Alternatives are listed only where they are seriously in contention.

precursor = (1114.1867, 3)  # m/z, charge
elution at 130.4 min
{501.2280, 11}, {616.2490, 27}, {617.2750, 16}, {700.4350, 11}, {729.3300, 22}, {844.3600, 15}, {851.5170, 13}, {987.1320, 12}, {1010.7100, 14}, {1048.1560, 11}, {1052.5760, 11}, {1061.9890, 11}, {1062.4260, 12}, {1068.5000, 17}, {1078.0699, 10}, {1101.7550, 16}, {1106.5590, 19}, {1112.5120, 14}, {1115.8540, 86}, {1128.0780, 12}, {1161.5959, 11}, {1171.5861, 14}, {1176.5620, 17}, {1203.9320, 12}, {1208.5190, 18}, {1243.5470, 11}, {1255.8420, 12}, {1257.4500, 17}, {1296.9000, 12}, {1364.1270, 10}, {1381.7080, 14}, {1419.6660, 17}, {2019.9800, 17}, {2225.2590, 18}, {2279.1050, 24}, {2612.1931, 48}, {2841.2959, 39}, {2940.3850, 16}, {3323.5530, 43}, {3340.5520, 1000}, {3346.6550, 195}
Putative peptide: AAGSDVDIDM[Oxidation]AFILDSAETTTLFQFNEM[Oxidation]KK
ID confidence: 60%
Observed mass: 3339.538 Da
Ions assigned: y22 at 2612.1931, b7 at 616.2490, y19 at 2279.1050, b8 at 729.3300, b9 at 844.3600, b11 at 1062.4260, b6 at 501.2280

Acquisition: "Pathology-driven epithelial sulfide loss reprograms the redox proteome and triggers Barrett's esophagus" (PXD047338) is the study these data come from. The sample derives from Homo sapiens. Recorded for this sample: material: esophageal biopsy. The proteins had been digested by trypsin. Measured on timsTOF Pro 2.